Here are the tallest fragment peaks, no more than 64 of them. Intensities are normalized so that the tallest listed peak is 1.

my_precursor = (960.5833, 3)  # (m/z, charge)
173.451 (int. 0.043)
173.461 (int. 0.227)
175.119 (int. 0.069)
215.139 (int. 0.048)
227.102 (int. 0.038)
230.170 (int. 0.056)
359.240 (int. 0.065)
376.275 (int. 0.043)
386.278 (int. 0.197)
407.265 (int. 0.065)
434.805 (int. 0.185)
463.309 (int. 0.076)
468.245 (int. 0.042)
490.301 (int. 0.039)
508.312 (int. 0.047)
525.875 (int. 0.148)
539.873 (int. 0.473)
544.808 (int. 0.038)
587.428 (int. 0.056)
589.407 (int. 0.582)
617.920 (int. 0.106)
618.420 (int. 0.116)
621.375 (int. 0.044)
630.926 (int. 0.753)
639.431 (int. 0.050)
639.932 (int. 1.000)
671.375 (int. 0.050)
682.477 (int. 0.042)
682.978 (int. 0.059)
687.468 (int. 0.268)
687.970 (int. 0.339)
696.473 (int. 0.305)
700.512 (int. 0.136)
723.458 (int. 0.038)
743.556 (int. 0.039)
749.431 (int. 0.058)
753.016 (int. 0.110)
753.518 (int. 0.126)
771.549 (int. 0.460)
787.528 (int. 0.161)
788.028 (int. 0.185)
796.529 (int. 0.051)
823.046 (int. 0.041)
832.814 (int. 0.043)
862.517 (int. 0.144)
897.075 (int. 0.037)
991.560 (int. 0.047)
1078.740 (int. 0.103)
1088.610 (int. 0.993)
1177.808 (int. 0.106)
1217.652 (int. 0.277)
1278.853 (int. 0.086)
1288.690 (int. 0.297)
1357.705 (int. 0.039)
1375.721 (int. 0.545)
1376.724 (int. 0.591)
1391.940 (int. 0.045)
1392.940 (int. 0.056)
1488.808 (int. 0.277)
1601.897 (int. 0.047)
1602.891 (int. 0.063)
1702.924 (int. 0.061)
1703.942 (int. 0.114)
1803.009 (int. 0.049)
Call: [TMT6plex]-K[TMT6plex]LAPPLVTLLSAEPELQYVALR
Confidence: 99%
Mods: a TMT 6/10/11-plex tag on the N-terminus and a TMT 6/10/11-plex tag on K1; Precursor mass error: -0.7 ppm; Matched intensity: 89%; Bond coverage: 18 of 21; From protein: AP-1 complex subunit beta-1 (AP1B1, Q10567); Protein's organism: Homo sapiens; Precursor neutral mass: 2878.728 Da; Residues whose order the peaks leave open: P5-L6, Y18-V19, A20-L21
Peak labels: y_1 at 175.119; y_3 at 359.240; y_5 at 621.375; y_6 at 749.431; y_7 at 862.517; y_8 at 991.560; y_9 at 1088.610; y_9(2+) at 544.808; y_10 at 1217.652; y_11 at 1288.690; y_12 at 1375.721; y_13 at 1488.808; y_14 at 1601.897; y_15 at 1702.924; b_1 at 587.428; b_2 at 700.512; b_3 at 771.549; b_3(2+) at 386.278; b_4(2+) at 434.805; b_6 at 1078.740; b_6(2+) at 539.873; b_7 at 1177.808; b_7(2+) at 589.407; b_8 at 1278.853; b_8(2+) at 639.932; b_9 at 1391.940; b_9(2+) at 696.473; b_10(2+) at 753.016; b_11(2+) at 796.529; y_12-H2O at 1357.705; b_8-H2O(2+) at 630.926; b_9-H2O(2+) at 687.468; b_11-H2O(2+) at 787.528; b_12-H2O(2+) at 823.046; a_3 at 743.556; internal-TL at 215.139; internal-EP at 227.102; internal-PPLV at 407.265; internal-PELQ at 468.245; internal-PPLVT at 508.312; cleaved tag at 230.170; b_9-H2O(2+) isotope at 687.970; b_10(2+) isotope at 753.518; b_11-H2O(2+) isotope at 788.028; y_12 isotope at 1376.724; b_9 isotope at 1392.940; y_14 isotope at 1602.891; y_15 isotope at 1703.942

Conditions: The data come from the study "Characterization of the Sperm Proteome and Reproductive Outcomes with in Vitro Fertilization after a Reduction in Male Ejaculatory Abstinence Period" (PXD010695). Derived from Homo sapiens. Sample conditions: material: sperm from semen; clinical group: normal. The enzyme used for digestion was trypsin. How were the spectra acquired? On Orbitrap Fusion, using HCD.